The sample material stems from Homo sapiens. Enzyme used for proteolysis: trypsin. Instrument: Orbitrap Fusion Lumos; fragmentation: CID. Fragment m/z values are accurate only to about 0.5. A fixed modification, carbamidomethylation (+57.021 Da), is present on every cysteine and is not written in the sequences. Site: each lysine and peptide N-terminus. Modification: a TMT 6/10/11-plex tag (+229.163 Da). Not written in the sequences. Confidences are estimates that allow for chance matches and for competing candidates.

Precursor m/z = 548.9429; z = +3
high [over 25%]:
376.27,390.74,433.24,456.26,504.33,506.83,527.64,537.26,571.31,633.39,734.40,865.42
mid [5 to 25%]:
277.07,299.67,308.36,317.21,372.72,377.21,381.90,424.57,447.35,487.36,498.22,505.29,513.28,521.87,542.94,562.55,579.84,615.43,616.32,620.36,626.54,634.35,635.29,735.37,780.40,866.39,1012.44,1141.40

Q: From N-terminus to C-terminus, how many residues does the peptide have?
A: Residues: 9.

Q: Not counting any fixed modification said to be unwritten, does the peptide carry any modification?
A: Yes, it has oxidation on M6.

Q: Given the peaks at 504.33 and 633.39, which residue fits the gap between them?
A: The spacing comes out at 129.06. That corresponds to glutamate (E), residue mass 129.04.

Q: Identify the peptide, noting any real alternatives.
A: QDFNMM(ox)EQK
How sure: 99%

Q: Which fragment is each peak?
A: 376.27 [y(1)], 504.33 [y(2)], 633.39 [y(3)], 317.21 [y(3)++], 780.40 [y(4)], 390.74 [y(4)++], 456.26 [y(5)++], 513.28 [y(6)++], 620.36 [b(3)], 734.40 [b(4)], 865.42 [b(5)], 433.24 [b(5)++], 1012.44 [b(6)], 506.83 [b(6)++], 1141.40 [b(7)], 571.31 [b(7)++], 487.36 [y(2)-NH3], 615.43 [y(3)-H2O], 381.90 [y(4)-H2O++], 447.35 [y(5)-H2O++], 626.54 [b(8)-H2O++], 498.22 [b(6)-H2O++ or b(6)-NH3++], 635.29 [b(8)++ or y(8)-H2O++], 542.94 [precursor-H2O+++], 377.21 [y(1) 13C], 505.29 [y(2) 13C], 634.35 [y(3) 13C], 735.37 [b(4) 13C], 866.39 [b(5) 13C]

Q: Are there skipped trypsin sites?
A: No.

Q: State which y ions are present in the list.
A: y1, y2, y3, y4, y5 and y6.